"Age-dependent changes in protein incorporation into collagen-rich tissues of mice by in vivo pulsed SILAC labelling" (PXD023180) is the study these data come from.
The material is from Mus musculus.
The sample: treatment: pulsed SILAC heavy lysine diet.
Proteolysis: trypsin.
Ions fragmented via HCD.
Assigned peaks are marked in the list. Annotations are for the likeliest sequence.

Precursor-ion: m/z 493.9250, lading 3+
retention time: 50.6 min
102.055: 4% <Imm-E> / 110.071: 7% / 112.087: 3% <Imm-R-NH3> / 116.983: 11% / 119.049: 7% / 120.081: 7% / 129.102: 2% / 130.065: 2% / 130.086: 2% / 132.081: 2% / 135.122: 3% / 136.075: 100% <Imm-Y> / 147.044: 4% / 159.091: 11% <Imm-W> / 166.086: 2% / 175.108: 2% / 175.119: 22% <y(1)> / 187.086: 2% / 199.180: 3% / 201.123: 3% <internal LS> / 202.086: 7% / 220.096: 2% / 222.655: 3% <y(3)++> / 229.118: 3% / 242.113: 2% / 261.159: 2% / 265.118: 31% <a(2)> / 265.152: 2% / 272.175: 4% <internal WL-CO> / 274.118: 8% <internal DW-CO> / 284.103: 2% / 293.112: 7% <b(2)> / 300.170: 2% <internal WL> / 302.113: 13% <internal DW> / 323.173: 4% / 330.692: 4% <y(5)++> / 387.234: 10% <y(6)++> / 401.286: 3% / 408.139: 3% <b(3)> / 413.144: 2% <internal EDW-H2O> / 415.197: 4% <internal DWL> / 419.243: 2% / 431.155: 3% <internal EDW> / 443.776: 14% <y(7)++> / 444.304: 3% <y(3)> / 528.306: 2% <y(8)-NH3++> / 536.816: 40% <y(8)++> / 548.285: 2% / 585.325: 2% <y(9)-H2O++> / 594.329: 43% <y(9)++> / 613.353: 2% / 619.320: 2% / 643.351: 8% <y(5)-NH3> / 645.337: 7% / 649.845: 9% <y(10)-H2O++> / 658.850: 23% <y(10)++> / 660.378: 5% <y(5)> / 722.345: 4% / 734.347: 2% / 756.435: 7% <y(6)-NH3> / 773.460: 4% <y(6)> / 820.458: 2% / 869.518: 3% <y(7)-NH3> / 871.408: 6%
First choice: YEDWLLSEIRR (almost certain)
Modifications: none | Formula: C67H102N18O20 | Precursor error: +0.9 ppm | Bonds covered: 8 of 10 | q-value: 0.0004 | Protein match: Alpha-actinin-3 (Actn3, O88990) | Observed mass: 1478.753 Da